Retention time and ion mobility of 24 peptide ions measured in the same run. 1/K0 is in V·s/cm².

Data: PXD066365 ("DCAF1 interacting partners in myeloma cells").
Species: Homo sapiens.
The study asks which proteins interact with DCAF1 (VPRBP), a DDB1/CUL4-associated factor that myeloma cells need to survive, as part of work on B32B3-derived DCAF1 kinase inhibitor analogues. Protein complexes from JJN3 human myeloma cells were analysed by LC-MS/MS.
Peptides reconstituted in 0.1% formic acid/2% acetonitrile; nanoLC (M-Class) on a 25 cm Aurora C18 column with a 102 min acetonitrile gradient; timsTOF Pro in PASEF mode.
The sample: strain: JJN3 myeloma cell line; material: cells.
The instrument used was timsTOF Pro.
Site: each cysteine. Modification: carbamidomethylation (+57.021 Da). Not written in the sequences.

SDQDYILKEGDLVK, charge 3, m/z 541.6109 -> 1/K0 0.825, RT 70.4 min
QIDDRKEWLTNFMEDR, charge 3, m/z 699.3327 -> 1/K0 0.879, RT 83.3 min
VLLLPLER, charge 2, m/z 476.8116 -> 1/K0 0.832, RT 84.0 min
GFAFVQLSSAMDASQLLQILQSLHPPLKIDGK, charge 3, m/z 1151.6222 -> 1/K0 1.280, RT 117.7 min
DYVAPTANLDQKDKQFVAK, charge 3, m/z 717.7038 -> 1/K0 0.950, RT 58.6 min
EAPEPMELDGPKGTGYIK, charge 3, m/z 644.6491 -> 1/K0 0.911, RT 66.5 min
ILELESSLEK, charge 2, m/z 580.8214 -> 1/K0 0.890, RT 70.0 min
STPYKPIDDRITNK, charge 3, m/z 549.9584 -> 1/K0 0.804, RT 41.6 min
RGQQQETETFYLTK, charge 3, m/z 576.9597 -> 1/K0 0.772, RT 49.3 min
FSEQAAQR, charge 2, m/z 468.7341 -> 1/K0 0.797, RT 61.9 min
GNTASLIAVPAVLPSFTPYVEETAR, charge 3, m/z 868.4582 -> 1/K0 1.009, RT 109.2 min
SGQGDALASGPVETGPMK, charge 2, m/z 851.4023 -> 1/K0 1.041, RT 57.5 min
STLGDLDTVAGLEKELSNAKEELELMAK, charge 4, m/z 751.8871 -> 1/K0 0.975, RT 111.5 min
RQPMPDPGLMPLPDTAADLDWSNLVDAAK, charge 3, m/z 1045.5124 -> 1/K0 1.108, RT 108.1 min
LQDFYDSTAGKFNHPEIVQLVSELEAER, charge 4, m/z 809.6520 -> 1/K0 0.888, RT 105.3 min
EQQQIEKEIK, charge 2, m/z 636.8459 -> 1/K0 0.930, RT 33.0 min
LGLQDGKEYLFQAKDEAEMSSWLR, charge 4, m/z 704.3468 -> 1/K0 0.835, RT 97.6 min
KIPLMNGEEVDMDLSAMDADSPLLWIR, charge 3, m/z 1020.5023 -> 1/K0 1.026, RT 112.0 min
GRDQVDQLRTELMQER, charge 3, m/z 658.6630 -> 1/K0 0.858, RT 68.5 min
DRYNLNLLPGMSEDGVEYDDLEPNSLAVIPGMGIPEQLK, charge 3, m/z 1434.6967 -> 1/K0 1.215, RT 112.0 min
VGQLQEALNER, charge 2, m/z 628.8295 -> 1/K0 0.896, RT 54.3 min
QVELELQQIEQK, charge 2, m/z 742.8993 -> 1/K0 0.970, RT 72.4 min
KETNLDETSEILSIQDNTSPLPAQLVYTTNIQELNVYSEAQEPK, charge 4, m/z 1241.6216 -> 1/K0 1.052, RT 108.3 min
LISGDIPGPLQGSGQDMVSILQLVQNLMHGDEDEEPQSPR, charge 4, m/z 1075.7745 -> 1/K0 1.151, RT 118.8 min